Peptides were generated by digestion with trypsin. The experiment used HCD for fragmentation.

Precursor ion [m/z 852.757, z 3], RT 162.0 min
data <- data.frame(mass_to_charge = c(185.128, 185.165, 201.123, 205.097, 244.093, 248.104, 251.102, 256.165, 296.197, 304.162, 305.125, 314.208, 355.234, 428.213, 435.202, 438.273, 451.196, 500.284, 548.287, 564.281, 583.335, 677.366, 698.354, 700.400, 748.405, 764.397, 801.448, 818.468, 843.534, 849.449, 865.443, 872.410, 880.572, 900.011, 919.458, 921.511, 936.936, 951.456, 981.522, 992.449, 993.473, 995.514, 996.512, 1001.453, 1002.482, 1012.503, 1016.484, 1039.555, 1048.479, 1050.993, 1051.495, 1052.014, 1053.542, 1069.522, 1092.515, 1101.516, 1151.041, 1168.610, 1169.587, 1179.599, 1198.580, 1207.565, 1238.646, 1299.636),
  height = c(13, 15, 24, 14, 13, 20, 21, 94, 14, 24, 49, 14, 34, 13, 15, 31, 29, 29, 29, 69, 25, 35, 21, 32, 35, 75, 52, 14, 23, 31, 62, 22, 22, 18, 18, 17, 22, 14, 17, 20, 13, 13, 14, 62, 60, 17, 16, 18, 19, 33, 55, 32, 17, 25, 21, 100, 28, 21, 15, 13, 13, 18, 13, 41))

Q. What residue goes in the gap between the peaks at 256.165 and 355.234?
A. Peak-to-peak difference 99.069; matches valine (V), residue mass 99.068.

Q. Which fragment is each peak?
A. 583.335 [y5]; 698.354 [y6 +D]; 1039.555 [y9 +ELV]; 1168.610 [y10 +E]; 1299.636 [y11 +M]; 872.410 [y15(2+)]; 936.936 [y16(2+) +E]; 1001.453 [y17(2+) +E]; 1050.993 [y18(2+) +V]; 1101.516 [y19(2+) +T]; 1151.041 [y20(2+) +V]; 256.165 [b2 +(+43.01)-VL]; 355.234 [b3 +V]; 992.449 [y17-18(2+)]; 1092.515 [y19-18(2+)]; 1198.580 [y21-18(2+)]; 438.273 [b4-18]; 296.197 [internal LVT-18]; 314.208 [internal LVT]; 1051.495 [y18(2+) isotope]

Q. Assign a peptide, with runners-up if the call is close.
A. {"(+43.01)-VLVTVEEDDTIMEELVDNHGKK": 0.99}